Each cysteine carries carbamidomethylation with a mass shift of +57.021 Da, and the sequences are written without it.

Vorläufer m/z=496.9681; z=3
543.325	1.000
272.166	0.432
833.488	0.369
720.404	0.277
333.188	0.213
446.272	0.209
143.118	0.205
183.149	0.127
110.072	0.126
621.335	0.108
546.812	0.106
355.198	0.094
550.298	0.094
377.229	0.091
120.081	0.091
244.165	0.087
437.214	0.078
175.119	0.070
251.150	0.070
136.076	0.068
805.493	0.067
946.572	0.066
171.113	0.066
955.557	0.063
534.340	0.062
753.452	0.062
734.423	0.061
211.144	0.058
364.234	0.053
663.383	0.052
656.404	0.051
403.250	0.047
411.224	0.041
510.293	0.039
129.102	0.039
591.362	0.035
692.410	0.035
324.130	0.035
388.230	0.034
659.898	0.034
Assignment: AVLLHGELLPLTGR - confident, 99%
Modified residues: none
Chemical formula: C68H117N19O18
Intensity explained: 80%
Backbone bonds with an ion: 10 of 13
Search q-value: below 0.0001
Protein: Response regulator (H16_A2379, Q0K947)
Protein's organism: Cupriavidus necator
Residues whose order the peaks leave open: A1-V2, T12-G13
Matched peaks: 110.072 Imm-H, 143.118 a2, 171.113 b2, 175.119 y1, 183.149 int. LP-CO, 211.144 int. LP, 251.150 int. LH, 272.166 y5^2+, 324.130 int. HGE, 333.188 y3, 364.234 int. LLH, 437.214 int. LHGE, 446.272 y4, 534.340 b5, 543.325 y5, 546.812 y10^2+, 591.362 b6, 656.404 y6, 659.898 y12^2+, 692.410 a7, 720.404 b7, 805.493 a8, 833.488 b8, 946.572 b9, 955.557 y9

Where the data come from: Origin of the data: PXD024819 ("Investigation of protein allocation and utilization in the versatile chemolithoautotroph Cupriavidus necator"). The sample material stems from Cupriavidus necator H16. Recorded for this sample: strain: H16 (DSM 428); genome: GCA_000009285.2; material: whole cells; setting: chemostat steady state; medium: minimal medium, ammonium limitation (fructose carbon source); dilution rate: 0.20 per hour. The enzyme used for digestion was trypsin. The spectra come from Q Exactive HF, and fragmentation was by HCD.